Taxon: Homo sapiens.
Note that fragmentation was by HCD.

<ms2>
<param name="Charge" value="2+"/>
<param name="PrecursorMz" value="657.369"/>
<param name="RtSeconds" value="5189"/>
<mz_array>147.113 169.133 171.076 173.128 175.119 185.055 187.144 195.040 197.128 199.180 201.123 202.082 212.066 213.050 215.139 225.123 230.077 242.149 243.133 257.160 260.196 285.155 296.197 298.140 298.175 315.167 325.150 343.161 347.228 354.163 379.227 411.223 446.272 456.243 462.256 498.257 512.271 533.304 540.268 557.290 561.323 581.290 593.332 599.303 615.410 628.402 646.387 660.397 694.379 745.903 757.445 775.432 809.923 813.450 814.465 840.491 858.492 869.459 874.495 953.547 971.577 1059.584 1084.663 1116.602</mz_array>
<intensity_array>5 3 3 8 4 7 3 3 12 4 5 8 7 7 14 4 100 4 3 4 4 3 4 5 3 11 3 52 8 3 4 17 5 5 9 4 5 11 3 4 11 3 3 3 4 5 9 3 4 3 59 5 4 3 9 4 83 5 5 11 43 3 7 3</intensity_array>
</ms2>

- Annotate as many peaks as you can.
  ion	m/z
y1	147.11
y2	260.20
y3	347.23
y4	462.26
y5	561.32
y6	660.40
y7	757.45
y7²⁺	379.23
y8	858.49
y9	971.58
y10	1084.66
b2	230.08
b3	343.16
b4	456.24
b5	557.29
b2-H2O	212.07
b2-NH3	213.05
b3-H2O	325.15
b5-NH3	540.27
a2	202.08
a3	315.17
int PV-CO	169.13
int SL-CO	173.13
int IT-CO	187.14
int PV	197.13
int SL	201.12
int IT	215.14
int PVV	296.20
int TPV	298.18
int PVVD	411.22
int PVVDS	498.26

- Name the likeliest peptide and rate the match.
  1. DNLITPVVDSLK - 99%

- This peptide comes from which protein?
  THO complex subunit 2 (THOC2, Q8NI27), residues 591 to 602.

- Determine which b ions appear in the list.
  b2, b3, b4 and b5.